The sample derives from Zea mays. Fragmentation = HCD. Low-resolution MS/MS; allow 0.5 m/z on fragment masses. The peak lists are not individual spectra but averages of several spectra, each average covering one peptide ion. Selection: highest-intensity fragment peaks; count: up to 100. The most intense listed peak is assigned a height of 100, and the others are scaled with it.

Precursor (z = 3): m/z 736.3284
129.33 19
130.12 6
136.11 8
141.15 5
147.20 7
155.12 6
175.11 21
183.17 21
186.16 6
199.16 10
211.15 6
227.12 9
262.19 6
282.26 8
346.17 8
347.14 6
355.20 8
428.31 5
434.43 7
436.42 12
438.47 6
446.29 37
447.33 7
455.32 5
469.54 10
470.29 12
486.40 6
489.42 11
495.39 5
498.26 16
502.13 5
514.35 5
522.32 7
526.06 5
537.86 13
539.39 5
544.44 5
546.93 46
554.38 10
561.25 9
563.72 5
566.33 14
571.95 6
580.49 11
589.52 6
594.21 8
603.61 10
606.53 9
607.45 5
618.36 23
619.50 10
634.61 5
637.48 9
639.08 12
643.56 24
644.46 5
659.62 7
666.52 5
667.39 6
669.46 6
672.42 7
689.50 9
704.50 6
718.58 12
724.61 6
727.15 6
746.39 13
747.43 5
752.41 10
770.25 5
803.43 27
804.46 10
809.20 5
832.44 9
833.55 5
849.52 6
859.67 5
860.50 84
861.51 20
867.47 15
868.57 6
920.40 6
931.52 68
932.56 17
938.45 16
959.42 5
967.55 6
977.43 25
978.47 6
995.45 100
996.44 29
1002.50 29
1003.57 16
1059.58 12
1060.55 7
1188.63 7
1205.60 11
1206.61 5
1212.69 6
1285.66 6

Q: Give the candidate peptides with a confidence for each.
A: {"HGEGGGAADDAGPLAAGGGAGDGVDR": "99%"}

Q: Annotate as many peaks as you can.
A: 175.11 y_1 +R; 446.29 y_4 +GVD; 561.25 y_5 +D; 618.36 y_6 +G; 689.50 y_7 +A; 746.39 y_8 +G; 803.43 y_9 +G; 860.50 y_10 +G; 931.52 y_11 +A; 1002.50 y_12 +A; 1212.69 y_14 +PL; 495.39 b_6; 566.33 b_7 +A; 637.48 b_8 +A; 752.41 b_9 +D; 867.47 b_10 +D; 938.45 b_11 +A; 995.45 b_12 +G; 498.26 b_12++; 546.93 b_13++ +P; 1205.60 b_14 +L; 603.61 b_14++; 639.08 b_15++ +A; 959.42 b_24++; 428.31 y_4-H2O; 920.40 b_11-H2O; 977.43 b_12-H2O; 537.86 b_13-H2O++; 447.33 y_4 isotope; 619.50 y_6 isotope; 747.43 y_8 isotope; 804.46 y_9 isotope; 861.51 y_10 isotope; 868.57 b_10 isotope; 932.56 y_11 isotope; 978.47 b_12-H2O isotope; 996.44 b_12 isotope; 1003.57 y_12 isotope; 1206.61 b_14 isotope

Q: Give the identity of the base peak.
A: The ion b_12 accounts for m/z 995.45: the first 12 residues (HGEGGGAADDAG), charge 1+.